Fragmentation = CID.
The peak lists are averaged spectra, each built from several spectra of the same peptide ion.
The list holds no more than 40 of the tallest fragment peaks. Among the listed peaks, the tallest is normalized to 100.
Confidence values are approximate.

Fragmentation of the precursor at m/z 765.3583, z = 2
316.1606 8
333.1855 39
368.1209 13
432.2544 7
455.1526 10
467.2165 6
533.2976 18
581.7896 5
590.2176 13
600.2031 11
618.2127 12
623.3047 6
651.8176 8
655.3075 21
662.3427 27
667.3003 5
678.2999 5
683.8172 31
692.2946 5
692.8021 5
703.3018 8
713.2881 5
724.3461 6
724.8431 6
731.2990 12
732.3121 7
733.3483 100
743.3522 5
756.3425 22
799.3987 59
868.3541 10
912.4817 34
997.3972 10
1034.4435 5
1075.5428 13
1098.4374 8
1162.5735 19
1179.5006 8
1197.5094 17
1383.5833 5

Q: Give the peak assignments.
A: 333.1855: y2; 432.2544: y3; 533.2976: y4; 662.3427: y5; 799.3987: y6; 912.4817: y7; 1075.5428: y8; 1162.5735: y9; 581.7896: y9(2+); 655.3075: y10(2+); 683.8172: y11(2+); 368.1209: b3; 455.1526: b4; 618.2127: b5; 731.2990: b6; 868.3541: b7; 997.3972: b8; 1098.4374: b9; 1197.5094: b10; 1383.5833: b11; 692.2946: b11(2+); 316.1606: y2-17; 623.3047: y10-64(2+); 651.8176: y11-64(2+); 600.2031: b5-18; 667.3003: b6-64; 713.2881: b6-18; 1034.4435: b9-64; 1179.5006: b10-18; 590.2176: a5; 703.3018: a6; 733.3483: p-64(2+); 756.3425: p-18(2+); 467.2165: internal-HETV; 692.8021: b11(2+) iso1; 732.3121: b6 iso1

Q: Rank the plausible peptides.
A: YGM(+15.99)SYIHETVWK, probability 0.99

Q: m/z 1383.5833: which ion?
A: The identity of the m/z 1383.5833 peak is b11: the first 11 residues (YGMSYIHETVW), charge 1+.

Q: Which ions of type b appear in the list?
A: b3, b4, b5, b6, b7, b8, b9, b10 and b11.

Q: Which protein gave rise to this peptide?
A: Phosphoenolpyruvate carboxylase 1 (PEP1, P04711), residues 243 to 254.